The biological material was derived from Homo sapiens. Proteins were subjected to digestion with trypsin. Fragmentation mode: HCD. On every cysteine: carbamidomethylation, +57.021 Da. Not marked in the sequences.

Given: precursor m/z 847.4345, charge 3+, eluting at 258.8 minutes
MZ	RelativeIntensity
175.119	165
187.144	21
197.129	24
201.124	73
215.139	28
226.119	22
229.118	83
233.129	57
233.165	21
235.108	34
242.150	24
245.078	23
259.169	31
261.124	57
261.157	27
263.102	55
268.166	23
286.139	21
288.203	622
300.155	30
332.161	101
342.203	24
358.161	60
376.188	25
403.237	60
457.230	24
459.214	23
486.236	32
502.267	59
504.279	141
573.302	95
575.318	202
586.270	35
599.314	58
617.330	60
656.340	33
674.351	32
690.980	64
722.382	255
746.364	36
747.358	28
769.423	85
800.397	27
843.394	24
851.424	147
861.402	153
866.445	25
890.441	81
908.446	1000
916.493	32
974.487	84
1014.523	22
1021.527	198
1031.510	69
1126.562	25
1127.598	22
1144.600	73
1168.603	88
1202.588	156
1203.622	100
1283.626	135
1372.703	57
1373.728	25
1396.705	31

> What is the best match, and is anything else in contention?
GLPYAATIEDILDFLGEFATDIR - high

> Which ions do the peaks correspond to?
mz,ion
175.119,y1
187.144,internal TI-CO
197.129,internal TI-H2O
201.124,internal DI-CO
215.139,internal TI
229.118,internal DI
233.129,internal PY-CO
235.108,internal YA
245.078,internal ED
261.124,internal PY
263.102,internal DF
268.166,b3
288.203,y2
300.155,internal LGE
332.161,internal PYA
342.203,internal DIL
358.161,internal IED
376.188,internal LDF
403.237,y3
457.230,internal DILD
502.267,b5
504.279,y4
573.302,b6
575.318,y5
617.330,internal PYAATI
656.340,b7-H2O
674.351,b7
722.382,y6
769.423,b8-H2O
851.424,y7
890.441,y8-H2O
908.446,y8
916.493,b9
1021.527,y9
1031.510,b10
1126.562,b11-H2O
1144.600,b11
1168.603,y10
1283.626,y11
1372.703,b13
1396.705,y12

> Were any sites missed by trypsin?
Zero missed sites.

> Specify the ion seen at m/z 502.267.
m/z 502.267 corresponds to b5, i.e. the first 5 residues (GLPYA), charge 1+.